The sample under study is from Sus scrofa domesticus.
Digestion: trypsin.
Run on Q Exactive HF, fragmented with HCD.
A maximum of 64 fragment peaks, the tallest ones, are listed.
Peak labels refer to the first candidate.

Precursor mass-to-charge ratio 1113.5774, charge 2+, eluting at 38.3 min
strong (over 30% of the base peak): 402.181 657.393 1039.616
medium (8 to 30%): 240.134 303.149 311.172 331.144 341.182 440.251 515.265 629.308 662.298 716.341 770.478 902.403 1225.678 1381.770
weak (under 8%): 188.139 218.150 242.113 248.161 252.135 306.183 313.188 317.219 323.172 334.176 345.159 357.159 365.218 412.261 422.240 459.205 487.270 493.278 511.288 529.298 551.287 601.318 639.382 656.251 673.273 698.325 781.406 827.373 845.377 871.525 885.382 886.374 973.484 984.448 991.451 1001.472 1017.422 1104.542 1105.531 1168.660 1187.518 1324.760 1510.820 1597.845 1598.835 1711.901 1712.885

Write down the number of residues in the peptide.
22 residues long.

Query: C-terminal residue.
K (lysine).

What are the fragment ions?
218.150 y2, 317.219 y3, 657.393 y7, 770.478 y8, 871.525 y9, 1039.616 y11, 1168.660 y12, 1225.678 y13, 1324.760 y14, 1381.770 y15, 1510.820 y16, 1597.845 y17, 1711.901 y18, 331.144 b2, 402.181 b3, 515.265 b4, 629.308 b5, 716.341 b6, 845.377 b7, 902.403 b8, 1001.472 b9, 639.382 y7-H2O, 698.325 b6-H2O, 827.373 b7-H2O, 885.382 b8-NH3, 984.448 b9-NH3, 303.149 a2, 487.270 a4, 601.318 a5, 973.484 a9, 242.113 PGS internal, 341.182 PGSV internal, 345.159 C(+57.02)AI internal, 440.251 PGSVV internal, 459.205 C(+57.02)AIN internal, 511.288 PGSVVA internal, 1598.835 y17 isotope

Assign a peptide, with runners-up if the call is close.
(+57.02)-IC(+57.02)AINSEGVGEPATIPGSVVAK 0.90

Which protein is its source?
Titin (A0A480SN35), residues 19853 to 19874 (shared; other genes: 19).